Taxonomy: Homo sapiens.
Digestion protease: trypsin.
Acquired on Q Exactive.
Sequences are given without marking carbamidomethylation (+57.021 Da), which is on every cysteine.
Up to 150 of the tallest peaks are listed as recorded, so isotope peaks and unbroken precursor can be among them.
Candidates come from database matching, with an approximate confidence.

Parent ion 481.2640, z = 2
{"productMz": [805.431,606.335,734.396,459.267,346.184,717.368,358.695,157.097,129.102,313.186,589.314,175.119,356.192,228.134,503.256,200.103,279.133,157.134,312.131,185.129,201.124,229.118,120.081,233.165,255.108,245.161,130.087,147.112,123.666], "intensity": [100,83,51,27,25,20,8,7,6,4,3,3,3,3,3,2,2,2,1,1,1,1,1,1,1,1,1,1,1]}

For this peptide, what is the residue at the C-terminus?
It is arginine (R).

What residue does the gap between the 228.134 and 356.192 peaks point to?
The observed gap, 128.058, agrees with the residue mass of glutamine (Q), 128.059.

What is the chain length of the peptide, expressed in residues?
Residue count: 8.

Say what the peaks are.
ion	m/z
y7	805.431
y5	606.335
y6	734.396
y4	459.267
y3	346.184
y6-NH3	717.368
b1	157.097
a1	129.102
y5-NH3	589.314
y1	175.119
b3	356.192
b2	228.134
b4	503.256
internal-AQ	200.103
Imm-F	120.081

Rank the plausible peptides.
{"(+43.01)-LAQFIGNR": 0.85}

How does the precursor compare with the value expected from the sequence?
With a calculated m/z of 481.2643, the error comes to -0.7 ppm.